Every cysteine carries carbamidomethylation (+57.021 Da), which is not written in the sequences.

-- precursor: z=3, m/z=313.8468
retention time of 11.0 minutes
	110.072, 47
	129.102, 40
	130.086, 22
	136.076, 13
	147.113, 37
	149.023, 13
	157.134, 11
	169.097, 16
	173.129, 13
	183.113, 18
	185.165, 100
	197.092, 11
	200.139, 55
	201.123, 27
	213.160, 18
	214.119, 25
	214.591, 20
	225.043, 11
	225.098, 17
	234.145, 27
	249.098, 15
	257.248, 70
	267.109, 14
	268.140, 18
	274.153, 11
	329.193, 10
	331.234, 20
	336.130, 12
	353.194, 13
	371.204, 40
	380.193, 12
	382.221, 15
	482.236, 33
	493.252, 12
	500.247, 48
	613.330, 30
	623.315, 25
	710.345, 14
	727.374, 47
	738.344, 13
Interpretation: LVNIHESK [95%]; or LVNIEHSK [5%]
Two adjacent residues could be the other way round.
Mods: none
Theoretical neutral mass: 938.5185 Da
Mass error: +0.0 ppm
Cleavages seen: 5 of 7
Precursor neutral mass: 938.519 Da
Order taken from the database: L1-V2, H5-E6
Interpreted peaks, assuming the first: H immonium 110.072; y1-H2O 129.102; y1-NH3 130.086; y1 147.113; a2 185.165; b2 213.160; int. VN 214.119; y2 234.145; int. HE-H2O 249.098; int. HE 267.109; int. IHE 380.193; y4-H2O 482.236; y4 500.247; y5 613.330; y6-NH3 710.345; y6 727.374

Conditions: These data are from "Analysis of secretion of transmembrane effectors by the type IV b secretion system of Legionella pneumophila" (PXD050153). Organism: Legionella pneumophila. Digestion enzyme: trypsin. Recorded with HCD fragmentation (instrument: Q Exactive).